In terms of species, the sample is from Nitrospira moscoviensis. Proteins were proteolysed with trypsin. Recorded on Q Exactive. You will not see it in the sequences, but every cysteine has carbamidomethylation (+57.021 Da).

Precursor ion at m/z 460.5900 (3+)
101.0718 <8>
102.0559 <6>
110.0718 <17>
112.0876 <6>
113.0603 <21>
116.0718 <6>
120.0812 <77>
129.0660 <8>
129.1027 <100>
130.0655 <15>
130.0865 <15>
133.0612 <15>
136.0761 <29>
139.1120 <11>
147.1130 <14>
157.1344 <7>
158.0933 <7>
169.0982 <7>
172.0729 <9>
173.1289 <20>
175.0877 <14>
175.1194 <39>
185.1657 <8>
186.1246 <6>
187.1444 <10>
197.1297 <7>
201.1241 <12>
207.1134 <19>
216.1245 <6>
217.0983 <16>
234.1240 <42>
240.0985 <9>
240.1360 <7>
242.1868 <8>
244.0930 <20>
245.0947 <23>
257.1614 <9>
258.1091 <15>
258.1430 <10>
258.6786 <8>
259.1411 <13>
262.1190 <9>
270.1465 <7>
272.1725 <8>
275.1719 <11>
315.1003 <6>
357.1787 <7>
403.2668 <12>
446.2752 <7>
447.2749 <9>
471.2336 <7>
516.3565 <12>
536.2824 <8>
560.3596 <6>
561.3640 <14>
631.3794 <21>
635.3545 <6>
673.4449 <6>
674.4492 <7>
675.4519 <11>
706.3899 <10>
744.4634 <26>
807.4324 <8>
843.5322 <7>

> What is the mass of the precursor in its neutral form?
Taking the proton mass 1.00728 off the m/z and then multiplying by 3 gives 1378.748 Da.

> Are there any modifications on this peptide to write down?
No, none.

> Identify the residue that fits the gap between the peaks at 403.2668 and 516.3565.
Difference 113.0897, in line with leucine or isoleucine (L/I) (residue mass 113.0841).

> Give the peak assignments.
mz,ion
101.0718,Q immonium
120.0812,F immonium
129.1027,y1-H2O
130.0865,y1-NH3
147.1130,y1
234.1240,a2
245.0947,b2-NH3
257.1614,y2-H2O
258.1430,y2-NH3
258.6786,y4(2+)
262.1190,b2
275.1719,y2
403.2668,y3
516.3565,y4
631.3794,y5
744.4634,y6
843.5322,y7

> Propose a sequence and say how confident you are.
NFSSTVIDLKQK, 99%
Apparently also in the isolation window: ITAVVFDR (2+), giving y1 175.1194, y4 536.2824, y5 635.3545, y6 706.3899, y7 807.4324